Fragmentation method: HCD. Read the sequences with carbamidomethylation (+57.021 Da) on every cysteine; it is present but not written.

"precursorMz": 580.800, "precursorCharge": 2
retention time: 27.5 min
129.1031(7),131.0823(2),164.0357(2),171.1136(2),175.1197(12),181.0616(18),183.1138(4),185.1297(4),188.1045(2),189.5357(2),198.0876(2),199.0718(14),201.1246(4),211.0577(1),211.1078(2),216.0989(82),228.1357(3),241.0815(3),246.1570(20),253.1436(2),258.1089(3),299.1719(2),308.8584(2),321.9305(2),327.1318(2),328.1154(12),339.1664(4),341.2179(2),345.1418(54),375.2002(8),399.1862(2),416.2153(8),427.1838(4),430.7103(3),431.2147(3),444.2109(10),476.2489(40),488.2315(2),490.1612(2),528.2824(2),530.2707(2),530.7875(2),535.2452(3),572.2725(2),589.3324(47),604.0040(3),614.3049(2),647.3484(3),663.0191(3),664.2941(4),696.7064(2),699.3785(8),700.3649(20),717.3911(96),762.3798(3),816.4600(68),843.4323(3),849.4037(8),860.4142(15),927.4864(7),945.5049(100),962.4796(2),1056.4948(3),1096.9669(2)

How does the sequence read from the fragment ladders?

With m/z 580.800 and charge 2+, the precursor has a neutral mass of 1159.585 Da.

y ladder from the C-terminus, baseline water + proton = 19.018:
y1 175.1197: +156.1019 = R
y2 246.1570: +71.0373 = A
y3 375.2002: +129.0432 = E
y4 476.2489: +101.0487 = T
y5 589.3324: +113.0835 = L/I
y6 717.3911: +128.0587 = Q
y7 816.4600: +99.0689 = V
y8 945.5049: +129.0449 = E
Gap from the last y ion to MH+: 215.09 = a gap that could be N + T, or Q + S

Series: b; read from: N-terminus; start: a proton (1.007):
b2 216.0989: +215.0916 = a gap that could be N + T, or Q + S
b3 345.1418: +129.0429 = E
b4 444.2109: +99.0691 = V
b5 572.2725: +128.0616 = Q

Reading, N- to C-terminus: (215.0916 Da)EVQLTEAR (unresolved stretches are given as masses). Leu and Ile weigh the same, so both are written L.

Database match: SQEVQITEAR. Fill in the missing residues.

SQ accounts for the 215.0916 gap (calc. 215.091).
Peptide mass: 1159.583 Da (calculated).

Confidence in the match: secure, 99%
Identified fragments:
  945.5049 y8
  717.3911 y6
  216.0989 b2
  816.4600 y7
  345.1418 b3
  589.3324 y5
  476.2489 y4
  700.3649 y6-NH3
  246.1570 y2
  199.0718 b2-NH3
  328.1154 b3-NH3
  175.1197 y1
  444.2109 b4
  375.2002 y3
  416.2153 a4
  699.3785 y6-H2O
  927.4864 y8-H2O
  427.1838 b4-NH3
  258.1089 internal QE
  228.1357 internal VQ
  327.1318 b3-H2O
  528.2824 y9-H2O²⁺
  572.2725 b5
  341.2179 internal VQI
  188.1045 a2
  198.0876 b2-H2O